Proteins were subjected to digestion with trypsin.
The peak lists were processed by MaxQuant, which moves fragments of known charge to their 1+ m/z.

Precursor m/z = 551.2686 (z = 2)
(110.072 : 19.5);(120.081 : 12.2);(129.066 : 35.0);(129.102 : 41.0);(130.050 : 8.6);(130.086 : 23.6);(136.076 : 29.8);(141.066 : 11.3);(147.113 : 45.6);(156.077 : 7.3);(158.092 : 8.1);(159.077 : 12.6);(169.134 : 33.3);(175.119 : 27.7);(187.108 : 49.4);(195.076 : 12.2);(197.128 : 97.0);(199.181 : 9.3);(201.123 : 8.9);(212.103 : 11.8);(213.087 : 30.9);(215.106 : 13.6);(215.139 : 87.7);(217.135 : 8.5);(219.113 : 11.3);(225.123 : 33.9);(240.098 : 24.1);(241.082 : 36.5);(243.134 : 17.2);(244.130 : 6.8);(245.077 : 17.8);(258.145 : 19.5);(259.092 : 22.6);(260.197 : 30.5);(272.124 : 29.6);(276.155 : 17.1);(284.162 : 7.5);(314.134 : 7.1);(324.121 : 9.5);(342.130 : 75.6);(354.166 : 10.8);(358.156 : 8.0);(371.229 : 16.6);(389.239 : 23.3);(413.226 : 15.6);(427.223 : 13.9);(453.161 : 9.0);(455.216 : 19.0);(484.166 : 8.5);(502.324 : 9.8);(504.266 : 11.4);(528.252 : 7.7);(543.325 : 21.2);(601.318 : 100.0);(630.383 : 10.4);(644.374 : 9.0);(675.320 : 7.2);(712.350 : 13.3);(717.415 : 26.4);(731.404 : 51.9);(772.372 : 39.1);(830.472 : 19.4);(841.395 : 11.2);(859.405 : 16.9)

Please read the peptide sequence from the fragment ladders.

Charge 2+ and m/z 551.2686 put the neutral mass of the precursor at 1100.523 Da.

y-ion series, C-terminus onward, starting at 19.018 (water plus a proton):
y1 147.113: +128.095 = K
y2 260.197: +113.084 = L/I
y3 389.239: +129.042 = E
y4 504.266: +115.027 = D
y5 601.318: +97.052 = P
y7 859.405: +258.087 = tentatively E + E
Delta (MH+ - last y): 242.12 = perhaps E + L/I, or K + N (order unknown)

These steps get as far as (242.12 Da)(258.087 Da)PDELK, leaving the gaps open. Leu and Ile weigh the same, so both are written L.

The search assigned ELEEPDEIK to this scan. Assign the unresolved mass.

242.12 = EL (calculated 242.127)
258.087 = EE (calculated 258.085)
Peptide mass: 1100.524 Da (calculated).

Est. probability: 99%
Peak identities:
  129.102 y1-H2O
  130.086 y1-NH3
  147.113 y1
  215.139 a2
  225.123 b2-H2O
  243.134 b2
  260.197 y2
  324.121 EPD-H2O internal
  342.130 EPD internal
  354.166 b3-H2O
  371.229 y3-H2O
  389.239 y3
  455.216 PDEI internal
  504.266 y4
  601.318 y5
  712.350 y6-H2O
  841.395 y7-H2O
  859.405 y7